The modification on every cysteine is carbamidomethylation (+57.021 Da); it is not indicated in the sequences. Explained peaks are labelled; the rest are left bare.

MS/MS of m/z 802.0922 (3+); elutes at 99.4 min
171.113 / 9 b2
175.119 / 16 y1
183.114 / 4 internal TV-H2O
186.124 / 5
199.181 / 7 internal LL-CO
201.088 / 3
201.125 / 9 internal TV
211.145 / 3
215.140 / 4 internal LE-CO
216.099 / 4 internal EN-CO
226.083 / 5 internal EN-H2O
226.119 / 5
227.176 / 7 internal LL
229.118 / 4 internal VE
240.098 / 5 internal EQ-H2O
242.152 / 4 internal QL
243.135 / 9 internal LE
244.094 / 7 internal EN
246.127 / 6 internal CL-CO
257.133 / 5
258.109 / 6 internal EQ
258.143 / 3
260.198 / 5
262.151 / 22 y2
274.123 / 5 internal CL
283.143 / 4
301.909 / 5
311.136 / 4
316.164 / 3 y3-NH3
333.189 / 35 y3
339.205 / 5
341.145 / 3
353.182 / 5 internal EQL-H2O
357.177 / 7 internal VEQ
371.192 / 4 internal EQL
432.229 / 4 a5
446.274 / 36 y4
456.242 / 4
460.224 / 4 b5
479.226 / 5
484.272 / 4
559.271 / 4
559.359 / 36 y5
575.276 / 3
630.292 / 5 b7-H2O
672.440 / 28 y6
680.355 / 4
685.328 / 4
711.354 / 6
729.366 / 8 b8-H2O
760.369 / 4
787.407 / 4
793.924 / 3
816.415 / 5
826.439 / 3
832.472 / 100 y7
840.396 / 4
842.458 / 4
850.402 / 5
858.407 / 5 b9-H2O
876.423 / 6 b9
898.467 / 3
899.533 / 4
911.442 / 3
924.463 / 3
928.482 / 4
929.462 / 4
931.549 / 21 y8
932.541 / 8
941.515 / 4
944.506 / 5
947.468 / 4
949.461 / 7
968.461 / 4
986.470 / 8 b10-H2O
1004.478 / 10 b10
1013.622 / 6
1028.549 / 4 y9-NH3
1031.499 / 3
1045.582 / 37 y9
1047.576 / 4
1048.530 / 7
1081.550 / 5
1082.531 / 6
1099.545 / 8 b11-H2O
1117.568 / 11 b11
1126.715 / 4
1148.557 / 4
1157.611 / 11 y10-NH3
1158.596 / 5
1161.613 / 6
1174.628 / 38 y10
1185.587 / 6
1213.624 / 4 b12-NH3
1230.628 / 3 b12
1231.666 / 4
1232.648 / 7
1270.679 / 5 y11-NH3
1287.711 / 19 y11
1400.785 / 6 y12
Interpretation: GLMGTSTVEQLLENVCLLLASR [0.99]
Elemental formula: C102H178N28O34S2
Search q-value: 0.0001
Source protein: RRP12-like protein (RRP12, Q5JTH9)
Neutral mass: 2403.255 Da

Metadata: The sample derives from Homo sapiens. Conditions of this sample: time: 7 h; method: label-free. Proteins were digested with trypsin. Dissociation method: HCD.